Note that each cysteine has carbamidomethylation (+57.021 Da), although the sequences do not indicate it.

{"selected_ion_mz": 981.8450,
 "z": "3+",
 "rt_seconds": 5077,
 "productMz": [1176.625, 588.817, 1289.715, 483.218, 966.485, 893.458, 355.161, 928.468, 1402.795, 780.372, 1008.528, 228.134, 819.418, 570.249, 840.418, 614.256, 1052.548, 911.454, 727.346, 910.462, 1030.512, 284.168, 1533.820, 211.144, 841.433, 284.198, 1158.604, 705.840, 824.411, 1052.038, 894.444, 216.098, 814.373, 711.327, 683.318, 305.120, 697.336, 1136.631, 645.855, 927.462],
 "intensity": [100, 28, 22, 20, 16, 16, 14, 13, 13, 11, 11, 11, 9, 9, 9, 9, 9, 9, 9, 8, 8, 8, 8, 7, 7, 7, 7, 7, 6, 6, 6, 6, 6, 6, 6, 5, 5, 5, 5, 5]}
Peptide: GILNTNDLSPEQQMLLPLFCYVIHK
Probability correct: 0.90
Modifications: only the fixed ones; Protein: Presequence protease, mitochondrial (PSYICH_LOCUS6277, A0A9P0CNM9)
Assignments: 1176.625 y9+, 588.817 y9++, 1289.715 y10+, 483.218 internal-PEQQ, 966.485 y7+, 355.161 internal-PEQ, 928.468 b9+, 1402.795 y11+, 780.372 internal-PLFCYV, 1008.528 y16++, 228.134 internal-LN, 819.418 y6+, 614.256 internal-PEQQM, 1052.548 y17++ iso1, 911.454 b9-NH3+, 727.346 internal-PEQQML, 910.462 b9-H2O+, 284.168 y2+, 1533.820 y12+, 211.144 internal-LP, 841.433 b8+, 284.198 b3+, 824.411 b8-NH3+, 1052.038 y17++, 216.098 internal-NT, 711.327 b7-NH3+

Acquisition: The origin of the sample is Psylliodes chrysocephalus. Conditions of this sample: material: whole body, adult females (pool of 4). The protease used was trypsin. Acquisition: HCD on Q Exactive.